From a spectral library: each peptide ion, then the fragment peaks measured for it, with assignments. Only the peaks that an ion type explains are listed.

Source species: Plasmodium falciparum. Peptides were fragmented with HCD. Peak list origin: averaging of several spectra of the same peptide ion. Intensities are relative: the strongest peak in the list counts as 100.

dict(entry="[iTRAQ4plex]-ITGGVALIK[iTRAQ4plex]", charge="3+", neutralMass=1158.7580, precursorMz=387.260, moz=np.array([145.110,157.134,185.130,230.199,258.195,291.217,359.244,404.302,416.266,445.293,473.288,517.387,544.362,572.357,588.425,643.394]), int=np.array([43,10,2,8,12,100,3,51,10,3,64,8,15,23,2,8]), ion=["cleaved tag","int. AL-CO","int. AL","a1","b1","y1","b2","y2","b3","a4","b4","y3","a5","b5","y4","b6"])
Estimated confidence: 0.99

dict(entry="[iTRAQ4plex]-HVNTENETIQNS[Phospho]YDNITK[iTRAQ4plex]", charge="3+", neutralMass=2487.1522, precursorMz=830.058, moz=np.array([110.071,136.075,145.109,216.098,226.083,230.078,244.094,282.169,291.216,381.238,392.264,420.210,484.732,495.281,505.350,526.252,535.257,578.319,619.393,725.374,734.419,839.417,897.484,966.510,968.456,1051.496,1069.505,1080.548]), int=np.array([27,28,26,12,27,14,22,16,88,20,100,14,18,21,23,31,16,15,39,30,28,27,12,12,29,35,14,21]), ion=["imm. H","imm. Y","cleaved tag","int. NT","int. EN-H2O","int. DN","int. EN","b1","y1","b2","y2","b6^2","b7^2","b3","y3","b8-H2O^2","b8^2","b4-H2O","y4","b5","y5","b6","y6","y7-H3PO4","b7","b8-H2O","b8","y8-H3PO4"])
Estimated confidence: 0.99

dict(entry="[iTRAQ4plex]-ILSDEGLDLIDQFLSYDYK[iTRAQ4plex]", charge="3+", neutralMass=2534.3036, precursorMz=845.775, moz=np.array([136.076,145.108,201.124,229.119,244.093,291.216,357.176,371.279,454.279,458.309,569.306,573.339,702.381,732.371,759.402,819.402,872.488,932.486,1079.553,1100.597,1207.622,1213.683,1322.641,1328.703]), int=np.array([20,10,11,21,21,41,8,8,100,8,26,26,21,33,48,69,20,44,20,51,7,10,11,10]), ion=["imm. Y","cleaved tag","int. LS","int. LD","int. DQ","y1","int. IDQ","b2","y2","b3","y3","b4","b5","y4","b6","y5","b7","y6","y7","b9","y8","b10","y9","b11"])
Estimated confidence: 0.99

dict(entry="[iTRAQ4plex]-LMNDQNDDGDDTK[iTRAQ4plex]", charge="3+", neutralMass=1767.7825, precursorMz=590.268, moz=np.array([145.109,173.057,230.079,230.200,231.063,258.195,291.217,389.237,392.265,489.283,503.281,507.293,601.282,618.309,622.321,679.343,746.369,794.369]), int=np.array([61,5,10,12,5,26,100,15,80,8,22,22,6,33,6,14,7,6]), ion=["cleaved tag","int. DG","int. ND","a1","int. DD","b1","y1","b2","y2","y3-H2O","b3","y3","b4-NH3","b4","y4","y5","b5","y6"])
Estimated confidence: 0.99